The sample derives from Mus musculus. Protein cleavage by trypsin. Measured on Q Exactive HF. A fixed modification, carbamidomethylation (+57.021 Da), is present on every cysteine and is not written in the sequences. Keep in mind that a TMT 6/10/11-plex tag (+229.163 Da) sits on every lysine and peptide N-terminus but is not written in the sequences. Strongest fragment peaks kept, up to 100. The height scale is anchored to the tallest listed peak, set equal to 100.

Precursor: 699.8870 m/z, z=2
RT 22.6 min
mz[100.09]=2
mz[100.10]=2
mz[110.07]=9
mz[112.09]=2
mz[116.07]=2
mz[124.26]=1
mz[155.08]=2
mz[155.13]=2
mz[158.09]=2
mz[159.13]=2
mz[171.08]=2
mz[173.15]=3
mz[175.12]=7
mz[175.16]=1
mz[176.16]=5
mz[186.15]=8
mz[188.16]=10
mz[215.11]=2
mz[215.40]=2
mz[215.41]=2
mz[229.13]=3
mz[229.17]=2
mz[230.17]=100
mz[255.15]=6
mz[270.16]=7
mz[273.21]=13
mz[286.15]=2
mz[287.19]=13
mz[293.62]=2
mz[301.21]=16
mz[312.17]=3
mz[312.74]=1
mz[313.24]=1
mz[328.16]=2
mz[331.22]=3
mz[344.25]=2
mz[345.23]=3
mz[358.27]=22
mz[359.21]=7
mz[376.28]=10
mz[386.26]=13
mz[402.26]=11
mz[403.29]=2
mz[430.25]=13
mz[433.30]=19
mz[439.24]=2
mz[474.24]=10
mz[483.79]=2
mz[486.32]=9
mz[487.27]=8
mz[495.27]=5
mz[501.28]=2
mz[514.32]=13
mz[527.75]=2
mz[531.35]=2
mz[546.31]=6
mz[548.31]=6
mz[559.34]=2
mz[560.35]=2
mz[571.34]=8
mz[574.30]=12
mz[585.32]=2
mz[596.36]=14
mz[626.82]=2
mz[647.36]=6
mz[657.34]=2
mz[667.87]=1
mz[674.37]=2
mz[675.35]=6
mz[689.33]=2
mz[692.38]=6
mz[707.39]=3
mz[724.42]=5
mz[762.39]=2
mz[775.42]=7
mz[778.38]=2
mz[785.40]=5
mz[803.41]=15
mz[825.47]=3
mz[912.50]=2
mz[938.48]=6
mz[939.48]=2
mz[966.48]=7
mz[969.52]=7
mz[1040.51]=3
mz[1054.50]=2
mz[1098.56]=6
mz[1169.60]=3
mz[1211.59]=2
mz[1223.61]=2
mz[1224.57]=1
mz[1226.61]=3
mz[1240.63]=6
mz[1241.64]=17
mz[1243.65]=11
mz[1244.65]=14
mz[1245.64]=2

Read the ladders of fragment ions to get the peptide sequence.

Precursor m/z = 699.8870, charge = 2+, neutral mass = 1397.759 Da.

y ions read from the C-terminal end; the starting point is water plus a proton (19.018):
y1 376.28: +357.26 = K(+229.16)
y2 433.30: +57.02 = G
y3 596.36: +163.06 = Y
y4 724.42: +128.06 = Q
y5 825.47: +101.05 = T
y6 912.50: +87.03 = S
y7 969.52: +57.02 = G
y8 1098.56: +129.04 = E
Step from the final y ion to the whole peptide (MH+): 300.21 = A with the terminal +229.16

Starting from a proton (1.007), the b series reads from the N-terminus:
b1 301.21: +300.20 = A with the terminal +229.16
b2 430.25: +129.04 = E
b3 487.27: +57.02 = G
b4 574.30: +87.03 = S
b5 675.35: +101.05 = T
b6 803.41: +128.06 = Q
b7 966.48: +163.07 = Y
Interval from the last b ion to the full peptide (MH+ less H2O): 414.28 = a gap that may be G + K(+229.16) (this step gives no order)

matched_peptide = AEGSTQYGK; calculated_mass = 1397.756 Da.

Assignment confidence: near certain
Annotated peaks: 230.17 is tag ion, 273.21 is a1, 301.21 is b1, 358.27 is y1-H2O, 376.28 is y1, 402.26 is a2, 430.25 is b2, 433.30 is y2, 487.27 is b3, 546.31 is a4, 574.30 is b4, 596.36 is y3, 647.36 is a5, 657.34 is b5-H2O, 675.35 is b5, 707.39 is y4-NH3, 724.42 is y4, 775.42 is a6, 785.40 is b6-H2O, 803.41 is b6, 825.47 is y5, 912.50 is y6, 938.48 is a7, 966.48 is b7, 969.52 is y7, 1098.56 is y8
Probably mixed in: EGDSALHDAVR (2+), giving 175.12 is y1, 345.23 is y3, 689.33 is b5, 939.48 is b7, 1040.51 is y10, 1054.50 is b8